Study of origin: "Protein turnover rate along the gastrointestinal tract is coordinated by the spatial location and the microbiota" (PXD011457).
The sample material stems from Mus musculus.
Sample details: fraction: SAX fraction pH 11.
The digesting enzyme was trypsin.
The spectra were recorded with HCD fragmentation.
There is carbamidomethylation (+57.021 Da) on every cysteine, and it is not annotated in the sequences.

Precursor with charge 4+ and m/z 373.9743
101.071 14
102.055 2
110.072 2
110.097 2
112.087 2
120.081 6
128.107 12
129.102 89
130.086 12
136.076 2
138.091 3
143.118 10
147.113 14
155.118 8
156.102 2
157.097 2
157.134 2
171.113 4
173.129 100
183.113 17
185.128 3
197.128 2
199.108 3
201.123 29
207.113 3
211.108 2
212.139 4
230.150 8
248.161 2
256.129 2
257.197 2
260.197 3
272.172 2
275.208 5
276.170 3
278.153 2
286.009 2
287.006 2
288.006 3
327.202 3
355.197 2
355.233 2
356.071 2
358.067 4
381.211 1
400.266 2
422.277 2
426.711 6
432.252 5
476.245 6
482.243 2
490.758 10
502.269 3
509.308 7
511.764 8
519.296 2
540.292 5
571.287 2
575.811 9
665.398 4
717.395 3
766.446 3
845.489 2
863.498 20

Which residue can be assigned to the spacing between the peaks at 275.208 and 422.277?
Gap of 147.069 observed, consistent with residue mass 147.068 for phenylalanine (F).

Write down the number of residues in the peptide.
It has 14 residues.

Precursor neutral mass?
1491.868 Da, which is the difference m/z − 1.00728 multiplied by 4.

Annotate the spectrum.
120.081 = Imm-F; 129.102 = y1-H2O; 130.086 = y1-NH3; 147.113 = y1; 157.097 = int GV; 171.113 = int PT-CO; 173.129 = a2; 183.113 = b2-H2O; 199.108 = int PT; 201.123 = b2; 212.139 = int TK-H2O; 230.150 = int TK; 256.129 = int PTG; 257.197 = y2-H2O; 275.208 = y2; 276.170 = int FK; 327.202 = int TKP; 355.197 = int PTGV; 422.277 = y3; 432.252 = y8^2; 509.308 = y4; 665.398 = y6; 766.446 = y7; 845.489 = y8-H2O; 863.498 = y8

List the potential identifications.
TVTVTKPTGVSFKK
Estimated probability: 99%
Lower-ranked matches: none in contention

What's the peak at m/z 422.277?
That peak, m/z 422.277, is y3: the last 3 residues (FKK), charge 1+.